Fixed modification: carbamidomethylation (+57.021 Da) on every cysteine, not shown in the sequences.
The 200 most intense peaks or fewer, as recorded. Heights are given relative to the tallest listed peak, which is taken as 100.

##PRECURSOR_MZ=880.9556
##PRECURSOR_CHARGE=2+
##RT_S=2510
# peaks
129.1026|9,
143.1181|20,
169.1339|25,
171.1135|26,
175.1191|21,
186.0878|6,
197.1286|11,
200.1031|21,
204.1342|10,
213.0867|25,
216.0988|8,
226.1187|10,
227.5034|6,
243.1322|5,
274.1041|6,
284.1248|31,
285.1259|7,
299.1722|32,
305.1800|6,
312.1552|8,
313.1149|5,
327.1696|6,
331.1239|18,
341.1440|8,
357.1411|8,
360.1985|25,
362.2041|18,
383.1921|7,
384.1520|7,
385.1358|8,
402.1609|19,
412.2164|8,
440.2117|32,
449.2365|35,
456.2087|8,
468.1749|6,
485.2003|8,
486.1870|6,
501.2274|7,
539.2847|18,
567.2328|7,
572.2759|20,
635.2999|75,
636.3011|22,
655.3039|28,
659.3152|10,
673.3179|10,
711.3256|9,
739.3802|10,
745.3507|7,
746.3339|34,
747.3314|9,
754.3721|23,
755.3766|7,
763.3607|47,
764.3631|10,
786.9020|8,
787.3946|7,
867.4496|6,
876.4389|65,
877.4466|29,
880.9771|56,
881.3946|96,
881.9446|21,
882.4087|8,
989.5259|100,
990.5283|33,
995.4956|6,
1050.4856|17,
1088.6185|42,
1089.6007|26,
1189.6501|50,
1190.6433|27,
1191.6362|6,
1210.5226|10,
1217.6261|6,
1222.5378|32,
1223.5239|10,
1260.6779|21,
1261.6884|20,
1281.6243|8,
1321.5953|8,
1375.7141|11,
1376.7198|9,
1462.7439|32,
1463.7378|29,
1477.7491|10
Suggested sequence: VAQSDATVLIQGESGTGK
Match confidence: 0.99
PTMs: none
Chemical formula: C73H125N21O29
Precursor mass error: +0.8 ppm
Matched intensity: 58%
Bond coverage: 14 of 17
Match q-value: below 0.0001
Protein's organism: Myxococcus xanthus
Precursor neutral mass: 1759.897 Da
Order not fixed by the main ion series: V1-A2, G12-E13, G17-K18
Peak identities: y1-H2O at 129.1026, a2 at 143.1181, b2 at 171.1135, QG internal at 186.0878, AQ internal at 200.1031, y2 at 204.1342, QS internal at 216.0988, SDA internal at 274.1041, b3 at 299.1722, y3 at 305.1800, QSD-H2O internal at 313.1149, QSD internal at 331.1239, y4 at 362.2041, AQSD internal at 402.1609, y5 at 449.2365, b5 at 501.2274, b6 at 572.2759, y7 at 635.2999, y7 iso1 at 636.3011, b7-H2O at 655.3039, b7 at 673.3179, y8-H2O at 745.3507, y8-NH3 at 746.3339, y8-NH3 iso1 at 747.3314, b8-H2O at 754.3721, b8-H2O iso1 at 755.3766, y8 at 763.3607, y8 iso1 at 764.3631, y16-H2O^2+ at 786.9020, b9-H2O at 867.4496, y9 at 876.4389, y9 iso1 at 877.4466, y10 at 989.5259, y10 iso1 at 990.5283, y12 at 1189.6501, y12 iso1 at 1190.6433, y12 iso2 at 1191.6362, y13 at 1260.6779, y13 iso1 at 1261.6884, y14 at 1375.7141, y14 iso1 at 1376.7198, y15 at 1462.7439, y15 iso1 at 1463.7378

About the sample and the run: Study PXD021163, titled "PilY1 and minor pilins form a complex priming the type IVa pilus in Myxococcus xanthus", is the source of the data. The sample was sourced from Myxococcus xanthus DK 1622. The sample was digested using trypsin. Run on Q Exactive.